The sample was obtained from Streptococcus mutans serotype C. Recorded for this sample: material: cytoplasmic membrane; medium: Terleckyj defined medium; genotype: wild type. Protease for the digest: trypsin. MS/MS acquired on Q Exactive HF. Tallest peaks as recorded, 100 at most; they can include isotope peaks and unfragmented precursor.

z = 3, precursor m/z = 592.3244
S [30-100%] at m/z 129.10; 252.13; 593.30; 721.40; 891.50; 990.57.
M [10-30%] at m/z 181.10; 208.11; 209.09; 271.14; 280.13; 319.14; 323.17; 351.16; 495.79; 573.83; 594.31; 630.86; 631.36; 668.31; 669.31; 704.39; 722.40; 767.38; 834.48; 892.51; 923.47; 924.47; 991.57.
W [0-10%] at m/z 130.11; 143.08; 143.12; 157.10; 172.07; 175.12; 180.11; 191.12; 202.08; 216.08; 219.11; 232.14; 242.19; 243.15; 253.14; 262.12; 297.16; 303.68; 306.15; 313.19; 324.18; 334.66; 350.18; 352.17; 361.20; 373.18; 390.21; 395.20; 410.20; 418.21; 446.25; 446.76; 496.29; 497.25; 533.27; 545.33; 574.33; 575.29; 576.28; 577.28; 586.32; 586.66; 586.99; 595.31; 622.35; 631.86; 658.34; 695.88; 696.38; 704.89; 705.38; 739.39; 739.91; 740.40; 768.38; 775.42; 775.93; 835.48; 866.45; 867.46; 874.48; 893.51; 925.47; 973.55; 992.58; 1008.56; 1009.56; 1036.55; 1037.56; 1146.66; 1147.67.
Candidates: {"QPAAFNGVVGIKPTYGR": "99%"}
Formula: C81H127N23O22 | Calculated mass: 1773.9526 Da | Explained intensity: 71% | Bonds covered: 13 of 16 | Organism: Streptococcus mutans | Stretches of unproven order: Q1-P2, K12-T14
Fragment ions:
y8	891.50
y9	990.57
internal GV-CO	129.10
y6	721.40
y8 13C	892.51
b10-H2O	923.47
b7-H2O	668.31
b8-H2O	767.38
y9 13C	991.57
y9^2+	495.79
b4-NH3	351.16
internal NGV	271.14
b2-NH3	209.09
y6 13C	722.40
b2-H2O	208.11
y13^2+	704.39
b13-H2O^2+	631.36
y12^2+	630.86
b7-H2O 13C	669.31
y7	834.48
internal FNG	319.14
y11^2+	573.83
b10-H2O 13C	924.47
b3-NH3	280.13
y13^2+ 13C	704.89
b11-H2O	1036.55
b8-H2O 13C	768.38
internal FN	262.12
internal NG	172.07
precursor-H2O^3+	586.32
y11^2+ 13C	574.33
y1	175.12
precursor-H2O^3+ 13C	586.66
y9 13C2	992.58
y8^2+	446.25
y9^2+ 13C	496.29
y6^2+	361.20
y11	1146.66
y5-NH3	576.28
internal AF-CO	191.12
b11-H2O 13C	1037.56
y8 13C2	893.51
b3	297.16
y8-NH3	874.48
y5-H2O	575.29
b9-H2O	866.45
y15^2+	775.42
b5-H2O	497.25
y15^2+ 13C	775.93
y14^2+	739.91
y7 13C	835.48
y13-NH3^2+ 13C	696.38
internal IK	242.19
y3	395.20
y10^2+	545.33
precursor-H2O^3+ 13C2	586.99
y13-NH3^2+	695.88
y2	232.14
internal FNGV	418.21
y11 13C	1147.67
y8^2+ 13C	446.76
b10-H2O 13C2	925.47
y9-NH3	973.55
internal AF	219.11
internal GV-CO 13C	130.11
internal GV	157.10
y12-NH3^2+	622.35
internal GVVG	313.19
b9-H2O 13C	867.46
b4-H2O	350.18
b13-H2O^2+ 13C	631.86
b4-NH3 13C	352.17
y5-NH3 13C	577.28
internal AA	143.08